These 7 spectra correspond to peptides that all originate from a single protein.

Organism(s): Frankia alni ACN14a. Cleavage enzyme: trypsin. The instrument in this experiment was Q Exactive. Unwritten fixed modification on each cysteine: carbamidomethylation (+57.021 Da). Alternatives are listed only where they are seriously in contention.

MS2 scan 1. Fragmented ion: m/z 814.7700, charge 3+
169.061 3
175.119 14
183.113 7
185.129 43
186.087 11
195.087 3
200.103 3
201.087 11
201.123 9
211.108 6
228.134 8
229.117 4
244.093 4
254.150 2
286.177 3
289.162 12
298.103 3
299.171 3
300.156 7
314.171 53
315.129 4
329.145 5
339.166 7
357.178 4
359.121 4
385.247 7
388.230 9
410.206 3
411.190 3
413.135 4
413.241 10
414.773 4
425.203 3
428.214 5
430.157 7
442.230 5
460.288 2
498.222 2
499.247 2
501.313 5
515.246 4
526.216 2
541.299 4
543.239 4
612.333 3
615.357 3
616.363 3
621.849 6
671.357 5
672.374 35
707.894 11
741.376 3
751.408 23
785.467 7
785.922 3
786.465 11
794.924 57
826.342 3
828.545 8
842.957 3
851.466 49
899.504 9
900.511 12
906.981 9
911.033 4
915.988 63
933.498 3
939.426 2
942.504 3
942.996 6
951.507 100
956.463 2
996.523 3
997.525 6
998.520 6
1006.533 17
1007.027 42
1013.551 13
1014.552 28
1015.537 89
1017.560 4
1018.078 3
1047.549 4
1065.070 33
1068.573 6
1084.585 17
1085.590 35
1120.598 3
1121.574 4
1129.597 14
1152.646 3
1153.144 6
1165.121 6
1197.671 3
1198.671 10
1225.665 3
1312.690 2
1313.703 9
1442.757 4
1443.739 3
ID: LAEVQAELSSATGQNDRLVATLR
P(correct): 0.99
Ion assignments:
- 175.119: y1
- 183.113: internal-LS-H2O
- 185.129: b2
- 200.103: internal-QA
- 201.087: internal-AE
- 201.123: internal-LS
- 211.108: internal-EV-H2O
- 228.134: internal-VQ
- 229.117: internal-EV
- 286.177: a3
- 299.171: internal-VQA
- 300.156: internal-AEV
- 314.171: b3
- 329.145: internal-QAE
- 339.166: internal-EVQ-H2O
- 357.178: internal-EVQ
- 385.247: a4
- 413.241: b4
- 414.773: y7^2
- 428.214: internal-AEVQ
- 442.230: internal-QAEL
- 460.288: y4
- 541.299: b5
- 612.333: b6
- 621.849: y11^2
- 672.374: y12^2
- 707.894: y13^2
- 741.376: b7
- 751.408: y14^2
- 785.922: y15-H2O^2
- 794.924: y15^2
- 828.545: y7
- 842.957: y16-NH3^2
- 851.466: y16^2
- 906.981: y17-H2O^2
- 915.988: y17^2
- 942.504: y18-H2O^2
- 942.996: y18-NH3^2
- 951.507: y18^2
- 1006.533: y19-H2O^2
- 1007.027: y19-NH3^2
- 1015.537: y19^2
- 1065.070: y20^2
- 1129.597: y21^2
- 1165.121: y22^2
- 1225.665: y11-NH3
Apparently also in the isolation window: ANEDLANNIGNLVNR [z=2] - b2 186.087, y2 289.162, b3 315.129, y3 388.230, b4 430.157, y4 501.313, b5 543.239, y5 615.357, y7 785.467, y8 899.504, y9 1013.551, y10 1084.585, y11 1197.671

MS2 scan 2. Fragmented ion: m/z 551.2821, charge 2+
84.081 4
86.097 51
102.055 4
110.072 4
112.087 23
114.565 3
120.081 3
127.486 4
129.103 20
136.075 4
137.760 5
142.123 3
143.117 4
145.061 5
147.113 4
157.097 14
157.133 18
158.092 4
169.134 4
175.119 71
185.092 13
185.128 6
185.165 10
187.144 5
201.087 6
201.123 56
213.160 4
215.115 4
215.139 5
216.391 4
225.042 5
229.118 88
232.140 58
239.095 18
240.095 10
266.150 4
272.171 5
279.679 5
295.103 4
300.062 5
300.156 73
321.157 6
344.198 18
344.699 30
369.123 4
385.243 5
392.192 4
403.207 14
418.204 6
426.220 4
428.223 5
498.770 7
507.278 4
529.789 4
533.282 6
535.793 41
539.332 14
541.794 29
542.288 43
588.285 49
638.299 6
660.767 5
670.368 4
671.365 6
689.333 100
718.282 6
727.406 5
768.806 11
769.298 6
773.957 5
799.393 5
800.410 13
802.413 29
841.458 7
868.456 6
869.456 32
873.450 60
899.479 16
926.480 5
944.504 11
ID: VEAITGQGNGR
P(correct): 0.90
Ion assignments:
- 86.097: Imm-L/I
- 102.055: Imm-E
- 112.087: Imm-R-NH3
- 157.133: internal-AI-CO
- 158.092: y1-NH3
- 175.119: y1
- 185.128: internal-AI
- 187.144: internal-IT-CO
- 201.087: internal-EA
- 201.123: a2
- 215.115: y2-NH3
- 215.139: internal-IT
- 229.118: b2
- 232.140: y2
- 300.156: b3
- 403.207: y4
- 428.223: y9-H2O^2
- 588.285: y6
- 689.333: y7
- 802.413: y8
- 873.450: y9

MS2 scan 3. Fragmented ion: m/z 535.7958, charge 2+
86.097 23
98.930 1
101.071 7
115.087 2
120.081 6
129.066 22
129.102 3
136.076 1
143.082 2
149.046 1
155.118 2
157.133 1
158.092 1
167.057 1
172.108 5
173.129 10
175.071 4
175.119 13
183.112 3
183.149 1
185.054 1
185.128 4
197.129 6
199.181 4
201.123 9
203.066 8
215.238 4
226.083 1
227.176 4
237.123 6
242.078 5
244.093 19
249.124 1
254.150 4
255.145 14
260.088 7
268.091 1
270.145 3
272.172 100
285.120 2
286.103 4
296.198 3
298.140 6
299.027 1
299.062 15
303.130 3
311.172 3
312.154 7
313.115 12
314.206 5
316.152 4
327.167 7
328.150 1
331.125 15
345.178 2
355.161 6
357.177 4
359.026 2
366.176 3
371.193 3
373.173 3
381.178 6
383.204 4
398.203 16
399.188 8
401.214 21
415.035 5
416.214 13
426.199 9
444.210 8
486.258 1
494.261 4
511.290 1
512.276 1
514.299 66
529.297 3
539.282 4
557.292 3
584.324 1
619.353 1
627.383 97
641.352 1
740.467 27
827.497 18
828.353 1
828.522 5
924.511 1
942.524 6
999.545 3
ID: AGDSLLIEPR
P(correct): 0.99
Ion assignments:
- 86.097: Imm-L/I
- 101.071: a2
- 129.066: b2
- 158.092: y1-NH3
- 173.129: internal-SL-CO
- 175.071: internal-DS-CO
- 175.119: y1
- 183.112: internal-SL-H2O
- 185.054: internal-DS-H2O
- 199.181: internal-LL-CO
- 201.123: internal-SL
- 203.066: internal-DS
- 226.083: b3-H2O
- 227.176: internal-LL
- 242.078: internal-GDS-H2O
- 244.093: b3
- 255.145: y2-NH3
- 260.088: internal-GDS
- 272.172: y2
- 296.198: internal-SLL-H2O
- 298.140: internal-DSL-H2O
- 303.130: a4
- 313.115: b4-H2O
- 314.206: internal-SLL
- 316.152: internal-DSL
- 331.125: b4
- 373.173: internal-GDSL
- 383.204: y3-H2O
- 401.214: y3
- 416.214: a5
- 426.199: b5-H2O
- 444.210: b5
- 514.299: y4
- 529.297: a6
- 539.282: b6-H2O
- 557.292: b6
- 627.383: y5
- 740.467: y6
- 827.497: y7
- 924.511: y8-H2O
- 942.524: y8
- 999.545: y9

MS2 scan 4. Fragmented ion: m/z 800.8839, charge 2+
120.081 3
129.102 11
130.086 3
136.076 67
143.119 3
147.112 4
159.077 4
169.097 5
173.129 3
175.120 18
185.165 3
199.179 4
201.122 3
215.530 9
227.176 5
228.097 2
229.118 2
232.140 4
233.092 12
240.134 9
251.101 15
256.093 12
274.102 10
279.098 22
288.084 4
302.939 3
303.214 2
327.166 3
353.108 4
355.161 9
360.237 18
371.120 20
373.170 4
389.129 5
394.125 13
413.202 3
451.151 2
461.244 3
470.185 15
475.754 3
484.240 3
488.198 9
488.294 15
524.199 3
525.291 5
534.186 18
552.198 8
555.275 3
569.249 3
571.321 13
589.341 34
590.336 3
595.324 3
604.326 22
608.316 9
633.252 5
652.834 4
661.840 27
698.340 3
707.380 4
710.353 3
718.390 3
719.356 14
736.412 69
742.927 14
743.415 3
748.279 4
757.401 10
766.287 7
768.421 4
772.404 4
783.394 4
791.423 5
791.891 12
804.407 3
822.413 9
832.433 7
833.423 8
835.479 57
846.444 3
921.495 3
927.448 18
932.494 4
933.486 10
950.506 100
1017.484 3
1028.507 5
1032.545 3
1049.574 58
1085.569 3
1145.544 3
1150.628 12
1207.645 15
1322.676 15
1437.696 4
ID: YDDGTVDVFTQGRK
P(correct): 0.99
Ion assignments:
- 120.081: Imm-F
- 129.102: y1-H2O
- 130.086: y1-NH3
- 136.076: Imm-Y
- 147.112: y1
- 159.077: internal-GT
- 173.129: internal-TV-CO
- 201.122: internal-TV
- 251.101: a2
- 256.093: internal-DGT-H2O
- 274.102: internal-DGT
- 279.098: b2
- 288.084: internal-DDG
- 303.214: y2
- 360.237: y3
- 373.170: internal-DGTV
- 389.129: internal-DDGT
- 394.125: b3
- 451.151: b4
- 461.244: internal-VDVF
- 475.754: y8^2
- 488.294: y4
- 524.199: a5
- 525.291: y9^2
- 534.186: b5-H2O
- 552.198: b5
- 589.341: y5
- 595.324: y11-H2O^2
- 604.326: y11^2
- 633.252: b6-H2O
- 652.834: y12-H2O^2
- 661.840: y12^2
- 710.353: y13-H2O^2
- 719.356: y13^2
- 736.412: y6
- 748.279: b7-H2O
- 766.287: b7
- 835.479: y7
- 932.494: y8-H2O
- 933.486: y8-NH3
- 950.506: y8
- 1032.545: y9-NH3
- 1049.574: y9
- 1150.628: y10
- 1207.645: y11
- 1322.676: y12
- 1437.696: y13

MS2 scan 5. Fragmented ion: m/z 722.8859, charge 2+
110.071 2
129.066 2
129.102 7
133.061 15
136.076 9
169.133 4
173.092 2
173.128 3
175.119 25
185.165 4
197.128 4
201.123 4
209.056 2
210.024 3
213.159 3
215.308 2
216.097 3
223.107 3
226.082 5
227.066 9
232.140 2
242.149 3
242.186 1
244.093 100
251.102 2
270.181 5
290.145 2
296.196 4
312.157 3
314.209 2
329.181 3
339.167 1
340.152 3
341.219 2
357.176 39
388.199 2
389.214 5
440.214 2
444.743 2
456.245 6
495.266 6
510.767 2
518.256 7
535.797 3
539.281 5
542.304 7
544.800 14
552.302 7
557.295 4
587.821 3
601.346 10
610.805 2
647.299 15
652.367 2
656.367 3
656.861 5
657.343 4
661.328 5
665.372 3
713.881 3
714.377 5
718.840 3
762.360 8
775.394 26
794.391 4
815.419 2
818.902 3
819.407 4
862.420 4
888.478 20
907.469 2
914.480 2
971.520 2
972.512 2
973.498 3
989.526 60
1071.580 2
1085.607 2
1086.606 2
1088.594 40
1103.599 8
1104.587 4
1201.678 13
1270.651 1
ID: DQIVTLKEEVDR
P(correct): 0.99
Ion assignments:
- 173.128: internal-VT-CO
- 175.119: y1
- 185.165: internal-IV-CO
- 201.123: internal-VT
- 213.159: internal-IV
- 216.097: a2
- 226.082: b2-H2O
- 227.066: b2-NH3
- 242.149: internal-QI
- 242.186: internal-LK
- 244.093: b2
- 290.145: y2
- 296.196: internal-IVT-H2O
- 314.209: internal-IVT
- 329.181: a3
- 339.167: b3-H2O
- 340.152: b3-NH3
- 341.219: internal-QIV
- 357.176: b3
- 388.199: y6^2
- 389.214: y3
- 444.743: y7^2
- 456.245: b4
- 495.266: y8^2
- 518.256: y4
- 535.797: y9-H2O^2
- 539.281: b5-H2O
- 544.800: y9^2
- 557.295: b5
- 601.346: y10^2
- 647.299: y5
- 652.367: b6-H2O
- 656.367: y11-H2O^2
- 656.861: y11-NH3^2
- 665.372: y11^2
- 713.881: precursor-H2O^2
- 714.377: precursor-NH3^2
- 775.394: y6
- 888.478: y7
- 971.520: y8-H2O
- 989.526: y8
- 1088.594: y9
- 1201.678: y10
- 1270.651: b11

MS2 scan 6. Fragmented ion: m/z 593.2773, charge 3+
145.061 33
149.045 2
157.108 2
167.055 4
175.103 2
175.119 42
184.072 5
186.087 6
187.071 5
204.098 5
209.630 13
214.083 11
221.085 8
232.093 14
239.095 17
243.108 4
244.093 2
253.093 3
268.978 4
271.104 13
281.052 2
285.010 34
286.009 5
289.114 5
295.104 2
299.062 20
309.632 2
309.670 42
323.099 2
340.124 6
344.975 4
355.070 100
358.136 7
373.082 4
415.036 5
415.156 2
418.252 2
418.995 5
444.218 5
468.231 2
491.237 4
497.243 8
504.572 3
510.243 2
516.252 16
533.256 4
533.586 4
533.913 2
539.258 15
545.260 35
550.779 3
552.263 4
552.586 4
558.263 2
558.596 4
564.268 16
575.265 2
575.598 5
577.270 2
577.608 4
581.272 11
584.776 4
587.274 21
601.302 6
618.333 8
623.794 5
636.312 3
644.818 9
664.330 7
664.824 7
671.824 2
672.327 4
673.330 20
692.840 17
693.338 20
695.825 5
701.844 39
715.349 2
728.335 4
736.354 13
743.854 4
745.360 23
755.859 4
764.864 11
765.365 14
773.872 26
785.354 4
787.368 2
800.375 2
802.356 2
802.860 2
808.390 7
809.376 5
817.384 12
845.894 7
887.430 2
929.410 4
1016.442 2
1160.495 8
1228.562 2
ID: SGSGSGGSTGRPGDAESRR
P(correct): 0.99
Ion assignments:
- 145.061: b2
- 157.108: y1-H2O
- 175.119: y1
- 187.071: internal-DA
- 204.098: a3
- 209.630: y3^2
- 214.083: b3-H2O
- 232.093: b3
- 244.093: internal-GDA
- 271.104: b4-H2O
- 289.114: b4
- 309.670: y5^2
- 358.136: b5-H2O
- 415.156: b6-H2O
- 418.252: y3
- 444.218: y8^2
- 516.252: y16^3
- 545.260: y17^3
- 550.779: y10^2
- 564.268: y18^3
- 587.274: precursor-H2O^3
- 601.302: y11^2
- 618.333: y5
- 636.312: y12-NH3^2
- 644.818: y12^2
- 664.330: y13-H2O^2
- 664.824: y13-NH3^2
- 673.330: y13^2
- 692.840: y14-H2O^2
- 693.338: y14-NH3^2
- 701.844: y14^2
- 715.349: y6-H2O
- 736.354: y15-H2O^2
- 745.360: y15^2
- 764.864: y16-H2O^2
- 765.365: y16-NH3^2
- 773.872: y16^2
- 802.356: b18^2
- 802.860: b18^2 13C
- 808.390: y17-H2O^2
- 817.384: y17^2
- 845.894: y18^2
- 887.430: y8
- 1160.495: b14

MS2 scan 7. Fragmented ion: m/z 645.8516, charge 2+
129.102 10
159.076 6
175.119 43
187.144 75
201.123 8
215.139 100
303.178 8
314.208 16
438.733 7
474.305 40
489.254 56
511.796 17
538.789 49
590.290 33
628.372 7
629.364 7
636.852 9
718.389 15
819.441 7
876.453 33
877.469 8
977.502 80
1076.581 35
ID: TLVTGTKGTEAGR
P(correct): 0.99
Ion assignments:
- 159.076: internal-TG
- 175.119: y1
- 187.144: a2
- 201.123: internal-VT
- 215.139: b2
- 303.178: y3
- 314.208: b3
- 438.733: y9^2
- 489.254: y10^2
- 538.789: y11^2
- 590.290: y6
- 636.852: precursor-H2O^2
- 718.389: y7
- 819.441: y8
- 876.453: y9
- 977.502: y10
- 1076.581: y11

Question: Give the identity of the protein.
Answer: Proteasome-associated ATPase (arc, Q0RLU1).

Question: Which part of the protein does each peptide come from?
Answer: SGSGSGGSTGRPGDAESRR (6-24), LAEVQAELSSATGQNDRLVATLR (66-88), DQIVTLKEEVDR (92-103), YDDGTVDVFTQGRK (118-131), AGDSLLIEPR (209-218), VEAITGQGNGR (307-317), TLVTGTKGTEAGR (577-589).

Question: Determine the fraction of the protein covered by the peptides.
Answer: 17% coverage, from 102 of 601 residues.